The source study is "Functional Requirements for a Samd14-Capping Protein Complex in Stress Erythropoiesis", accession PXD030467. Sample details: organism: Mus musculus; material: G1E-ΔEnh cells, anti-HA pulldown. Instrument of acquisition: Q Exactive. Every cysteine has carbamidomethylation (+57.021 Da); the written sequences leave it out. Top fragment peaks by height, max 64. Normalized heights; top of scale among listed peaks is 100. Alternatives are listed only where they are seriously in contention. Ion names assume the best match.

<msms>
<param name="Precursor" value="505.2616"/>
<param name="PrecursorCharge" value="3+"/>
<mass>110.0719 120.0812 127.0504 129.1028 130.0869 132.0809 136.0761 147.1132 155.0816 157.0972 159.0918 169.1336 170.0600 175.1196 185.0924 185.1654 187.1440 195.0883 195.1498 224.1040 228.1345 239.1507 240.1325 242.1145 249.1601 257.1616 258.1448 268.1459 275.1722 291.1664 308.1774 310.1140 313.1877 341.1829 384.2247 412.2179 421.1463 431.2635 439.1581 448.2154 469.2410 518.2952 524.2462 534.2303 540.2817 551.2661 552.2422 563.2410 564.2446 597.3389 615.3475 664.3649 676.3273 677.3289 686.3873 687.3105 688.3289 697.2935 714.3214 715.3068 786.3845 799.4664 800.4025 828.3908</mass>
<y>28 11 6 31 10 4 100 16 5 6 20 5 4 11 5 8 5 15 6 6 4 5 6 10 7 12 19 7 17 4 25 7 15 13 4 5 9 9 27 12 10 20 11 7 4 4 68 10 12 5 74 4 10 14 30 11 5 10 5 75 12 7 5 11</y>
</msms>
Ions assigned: y1 (147.1132) | y2 (275.1722) | y4 (431.2635) | y5 (518.2952) | y6 (615.3475) | y6++ (308.1774) | y7 (686.3873) | y8 (799.4664) | b2 (195.0883) | b3 (310.1140) | b4 (439.1581) | b5 (552.2422) | b6 (715.3068) | b7 (828.3908) | y1-H2O (129.1028) | y1-NH3 (130.0869) | y2-H2O (257.1616) | y2-NH3 (258.1448) | y6-H2O (597.3389) | b4-H2O (421.1463) | b5-H2O (534.2303) | b6-H2O (697.2935) | a5 (524.2462) | a6 (687.3105) | a7 (800.4025) | int. GV (157.0972) | int. PS (185.0924) | int. PSG-H2O (224.1040) | int. VQ (228.1345) | int. PSG (242.1145) | int. PSGV (341.1829) | int. PSGVQ (469.2410) | Imm-H (110.0719) | Imm-Y (136.0761)
Interpretation: HGN[+0.9840]EIYIAPSGVQK
Conf.: almost certain, 99%
Modifications: deamidation on N3
Mass error: +3.8 ppm
Explained intensity: 76%
Observed mass: 1512.763 Da